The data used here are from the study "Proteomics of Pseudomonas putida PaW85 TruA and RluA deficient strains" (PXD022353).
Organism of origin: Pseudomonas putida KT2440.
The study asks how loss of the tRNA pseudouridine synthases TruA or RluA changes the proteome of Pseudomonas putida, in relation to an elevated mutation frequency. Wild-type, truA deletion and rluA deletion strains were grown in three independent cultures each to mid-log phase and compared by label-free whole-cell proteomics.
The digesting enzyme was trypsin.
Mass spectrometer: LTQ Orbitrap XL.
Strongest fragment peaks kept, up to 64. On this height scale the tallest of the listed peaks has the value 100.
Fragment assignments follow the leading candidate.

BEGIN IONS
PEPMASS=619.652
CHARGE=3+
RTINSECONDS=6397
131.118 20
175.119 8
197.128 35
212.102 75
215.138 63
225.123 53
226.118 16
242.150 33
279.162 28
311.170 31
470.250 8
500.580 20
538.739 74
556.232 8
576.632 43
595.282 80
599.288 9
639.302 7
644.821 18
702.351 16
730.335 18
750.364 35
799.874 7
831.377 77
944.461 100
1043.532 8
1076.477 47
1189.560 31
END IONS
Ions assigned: 175.119 = y1; 225.123 = b2-NH3; 242.150 = b2; 470.250 = y4; 599.288 = y5; 730.335 = y6; 831.377 = y7; 944.461 = y8; 1043.532 = y9
Suggested sequence: LQQTASNAVLTMETGHR
Probability: 0.90
Modifications: none
Calculated monoisotopic mass: 1855.9210 Da
Intensity explained: 32%
Backbone bonds with an ion: 8 of 16
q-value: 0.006
Measured neutral mass: 1855.934 Da
Residues whose order the peaks leave open: L1-Q2, Q3-A8, T14-H16